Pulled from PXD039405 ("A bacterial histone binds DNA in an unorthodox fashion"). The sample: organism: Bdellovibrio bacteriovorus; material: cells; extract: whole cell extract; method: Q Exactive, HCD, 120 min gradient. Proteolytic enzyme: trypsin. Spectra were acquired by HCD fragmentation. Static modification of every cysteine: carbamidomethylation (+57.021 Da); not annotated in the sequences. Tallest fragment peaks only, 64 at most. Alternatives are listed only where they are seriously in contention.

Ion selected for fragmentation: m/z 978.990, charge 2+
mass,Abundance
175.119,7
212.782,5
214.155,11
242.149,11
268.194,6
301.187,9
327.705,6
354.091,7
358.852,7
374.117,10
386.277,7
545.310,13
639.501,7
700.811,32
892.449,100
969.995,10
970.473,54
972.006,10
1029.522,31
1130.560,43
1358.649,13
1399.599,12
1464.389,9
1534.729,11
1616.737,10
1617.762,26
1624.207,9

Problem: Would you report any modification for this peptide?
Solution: The answer is no.

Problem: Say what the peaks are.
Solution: 175.119 = y1 +R, 545.310 = y4 +EIQ, 892.449 = y7 +PSY, 1029.522 = y8 +H, 1130.560 = y9 +T, 1358.649 = y11 +DL, 1616.737 = y13 +EE, 242.149 = b2 +QL, 214.155 = a2, 969.995 = precursor-H2O(2+), 970.473 = precursor-NH3(2+), 374.117 = int EED

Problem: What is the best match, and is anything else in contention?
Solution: QLVEEDLTHPSYEIQR (99%)

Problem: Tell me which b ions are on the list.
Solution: b2.